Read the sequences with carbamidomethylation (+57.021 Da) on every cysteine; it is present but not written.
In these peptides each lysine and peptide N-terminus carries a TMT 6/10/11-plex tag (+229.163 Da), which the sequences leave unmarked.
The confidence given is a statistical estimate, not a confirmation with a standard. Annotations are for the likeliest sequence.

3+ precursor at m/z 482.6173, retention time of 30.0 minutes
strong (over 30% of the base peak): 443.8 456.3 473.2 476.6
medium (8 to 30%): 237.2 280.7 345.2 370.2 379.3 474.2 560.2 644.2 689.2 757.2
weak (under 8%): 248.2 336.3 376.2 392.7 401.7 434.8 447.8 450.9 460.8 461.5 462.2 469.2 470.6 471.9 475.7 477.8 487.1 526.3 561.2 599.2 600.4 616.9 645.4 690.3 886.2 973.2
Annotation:
parent-H2O^3+: 476.6
y2: 473.2
b7^2+: 443.8
b6^2+: 379.3
b6-H2O^2+: 370.2
b5: 644.2
y2^2+: 237.2
y3: 560.2
y3^2+: 280.7
y4: 689.2
b6: 757.2
y4^2+: 345.2
y2 M+1: 474.2
y1: 376.2
b7-H2O^2+: 434.8
b8^2+: 487.1
b8: 973.2
y3 M+1: 561.2
y5^2+: 401.7
b3-NH3: 469.2
y4 M+1: 690.3
Possible sequences:
#1 QAGGTIESPK (almost certain)
Modifications: only the fixed ones; Chemical formula: C57[13C]8H110N14[15N]2O20; Calculated monoisotopic mass: 1444.8291 Da; Precursor error: +0.6 ppm; Matched intensity: 74%; Cleavages seen: 5 of 9; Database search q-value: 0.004; Protein's organism: Mus musculus; Stretches of unproven order: Q1-T5

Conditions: Species of origin: Mus musculus. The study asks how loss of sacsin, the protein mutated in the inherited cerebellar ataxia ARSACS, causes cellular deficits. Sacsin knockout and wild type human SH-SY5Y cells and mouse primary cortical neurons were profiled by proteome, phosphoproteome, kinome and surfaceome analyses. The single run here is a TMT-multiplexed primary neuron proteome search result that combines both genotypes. Peptides were generated by digestion with trypsin. The spectra were recorded with CID fragmentation. The fragment scans are low resolution (about ±0.5 m/z).